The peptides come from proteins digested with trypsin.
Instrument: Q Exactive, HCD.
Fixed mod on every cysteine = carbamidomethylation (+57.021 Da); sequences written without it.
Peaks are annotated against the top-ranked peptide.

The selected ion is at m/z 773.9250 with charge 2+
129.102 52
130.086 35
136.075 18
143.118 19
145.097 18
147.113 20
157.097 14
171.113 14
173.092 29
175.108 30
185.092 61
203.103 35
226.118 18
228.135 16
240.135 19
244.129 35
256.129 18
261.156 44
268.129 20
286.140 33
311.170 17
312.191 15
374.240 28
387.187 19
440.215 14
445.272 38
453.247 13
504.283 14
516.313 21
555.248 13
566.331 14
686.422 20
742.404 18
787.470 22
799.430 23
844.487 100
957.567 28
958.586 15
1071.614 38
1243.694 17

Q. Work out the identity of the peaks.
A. 147.113 y_1+ +K; 261.156 y_2+ +N; 374.240 y_3+ +L; 445.272 y_4+ +A; 516.313 y_5+ +A; 686.422 y_7+ +GL; 787.470 y_8+ +T; 844.487 y_9+ +G; 957.567 y_10+ +I; 1071.614 y_11+ +N; 1243.694 y_13+ +TA; 203.103 b_2+ +TT; 129.102 y_1-H2O+; 130.086 y_1-NH3+; 244.129 y_2-NH3+; 185.092 b_2-H2O+; 286.140 b_3-H2O+; 387.187 b_4-H2O+; 175.108 a_2+; 143.118 IG-CO internal; 145.097 TA-CO internal; 171.113 IG internal; 173.092 TA internal; 228.135 NI internal

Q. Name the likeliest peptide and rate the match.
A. TTTTANIGTGLAALNK
Match confidence: secure
Close rivals: n/a

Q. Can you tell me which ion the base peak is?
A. The ion at m/z 844.487 is y_9+, corresponding to the last 9 residues (GTGLAALNK), charge 1+.

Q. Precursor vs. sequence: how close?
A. The calculated m/z equals 773.9254; accordingly, the error equals -0.5 ppm.